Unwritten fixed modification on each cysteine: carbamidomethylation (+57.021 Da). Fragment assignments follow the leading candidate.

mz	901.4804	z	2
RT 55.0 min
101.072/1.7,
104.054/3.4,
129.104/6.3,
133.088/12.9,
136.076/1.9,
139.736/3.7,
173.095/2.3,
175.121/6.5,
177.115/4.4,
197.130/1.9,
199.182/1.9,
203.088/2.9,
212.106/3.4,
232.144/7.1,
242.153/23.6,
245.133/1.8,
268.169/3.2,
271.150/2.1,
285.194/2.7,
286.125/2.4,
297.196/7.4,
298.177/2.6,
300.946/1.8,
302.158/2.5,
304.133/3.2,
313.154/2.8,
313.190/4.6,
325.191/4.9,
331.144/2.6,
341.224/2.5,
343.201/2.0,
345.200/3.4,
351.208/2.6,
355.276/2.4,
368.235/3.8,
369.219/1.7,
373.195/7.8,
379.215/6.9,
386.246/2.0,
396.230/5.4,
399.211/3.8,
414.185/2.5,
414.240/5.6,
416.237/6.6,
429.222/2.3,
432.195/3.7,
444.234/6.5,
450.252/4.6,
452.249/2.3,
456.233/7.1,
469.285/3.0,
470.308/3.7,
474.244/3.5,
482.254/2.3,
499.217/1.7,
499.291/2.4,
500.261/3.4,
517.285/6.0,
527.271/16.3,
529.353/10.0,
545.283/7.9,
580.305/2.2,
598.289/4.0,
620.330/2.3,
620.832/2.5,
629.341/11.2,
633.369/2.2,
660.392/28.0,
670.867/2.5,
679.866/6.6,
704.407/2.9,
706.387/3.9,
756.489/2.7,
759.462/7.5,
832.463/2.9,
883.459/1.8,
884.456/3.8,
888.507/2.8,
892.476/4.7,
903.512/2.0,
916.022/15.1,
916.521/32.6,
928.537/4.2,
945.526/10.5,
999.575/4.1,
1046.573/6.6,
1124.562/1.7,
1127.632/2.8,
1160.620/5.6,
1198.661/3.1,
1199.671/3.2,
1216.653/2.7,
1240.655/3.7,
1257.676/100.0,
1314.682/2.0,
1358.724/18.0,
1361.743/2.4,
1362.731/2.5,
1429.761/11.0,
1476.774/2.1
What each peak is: [(101.072, "a2"), (104.054, "Imm-M"), (173.095, "int(AT)"), (175.121, "y1"), (197.130, "int(VP)"), (203.088, "int(MA)"), (212.106, "int(PN)"), (232.144, "y2"), (242.153, "b3"), (245.133, "int(LM)"), (302.158, "int(GLM)"), (313.154, "int(TPN)"), (345.200, "a4"), (373.195, "b4"), (379.215, "y3"), (416.237, "a5"), (444.234, "b5"), (450.252, "y4"), (517.285, "a6"), (527.271, "b6-H2O"), (545.283, "b6"), (598.289, "int(PNTGEV)"), (620.330, "y12-H2O^2"), (620.832, "y12-NH3^2"), (629.341, "y12^2"), (660.392, "y6"), (670.867, "y13-H2O^2"), (679.866, "y13^2"), (759.462, "y7"), (888.507, "y8"), (892.476, "precursor-H2O^2"), (945.526, "y9"), (1046.573, "y10"), (1124.562, "b12-H2O"), (1160.620, "y11"), (1240.655, "y12-NH3"), (1257.676, "y12"), (1358.724, "y13"), (1429.761, "y14")]
Putative IDs: {"AGLMATPNTGEVPLAFGR": "99%"}
Molecular formula: C79H128N22O24S | Bond coverage: 14 of 17 | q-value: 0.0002 | Protein match: ABC transporter permease (CKN69_12585, A0A2R8A1M0) | Organism: Carnobacterium divergens | Residues whose order the peaks leave open: A1-L3, P13-L14

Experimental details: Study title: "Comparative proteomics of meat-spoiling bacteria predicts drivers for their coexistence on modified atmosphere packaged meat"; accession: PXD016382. Peptides were generated by digestion with trypsin. Measured on Q Exactive HF-X (HCD).